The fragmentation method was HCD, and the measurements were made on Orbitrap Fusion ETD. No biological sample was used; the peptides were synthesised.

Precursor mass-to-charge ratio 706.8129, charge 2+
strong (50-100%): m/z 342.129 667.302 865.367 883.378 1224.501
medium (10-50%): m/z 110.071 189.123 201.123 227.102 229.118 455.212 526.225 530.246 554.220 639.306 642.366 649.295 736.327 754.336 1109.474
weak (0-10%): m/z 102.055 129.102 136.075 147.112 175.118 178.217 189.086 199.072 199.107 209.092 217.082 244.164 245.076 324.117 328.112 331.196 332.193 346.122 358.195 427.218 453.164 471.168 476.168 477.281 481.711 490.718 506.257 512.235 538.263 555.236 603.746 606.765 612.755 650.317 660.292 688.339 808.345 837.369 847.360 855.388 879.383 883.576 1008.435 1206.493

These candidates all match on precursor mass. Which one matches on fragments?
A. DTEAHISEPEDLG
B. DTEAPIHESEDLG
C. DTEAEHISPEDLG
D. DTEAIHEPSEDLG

Answer A: DTEAHISEPEDLG. Matched fragment ions of the b and y series: 14 for A, 9 for B, 12 for C and 12 for D.

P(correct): 0.99
Peak labels:
102.055,immonium E
110.071,immonium H
189.086,a2
189.123,y2
199.072,b2-H2O
199.107,internal EP-CO
201.123,internal IS
209.092,internal EP-H2O
217.082,b2
227.102,internal EP
229.118,internal DL
245.076,internal ED
324.117,internal PED-H2O
328.112,b3-H2O
342.129,internal PED
346.122,b3
427.218,internal ISEP
455.212,internal PEDL
471.168,internal EPED
481.711,b9-H2O^2+
490.718,b9^2+
512.235,y5-H2O
526.225,a5
530.246,y5
554.220,b5
555.236,b10^2+
603.746,b11-H2O^2+
612.755,b11^2+
639.306,a6
649.295,y12^2+
660.292,b12-H2O^2+
667.302,b6
736.327,b7-H2O
754.336,b7
855.388,a8
865.367,b8-H2O
883.378,b8
1109.474,b10
1206.493,b11-H2O
1224.501,b11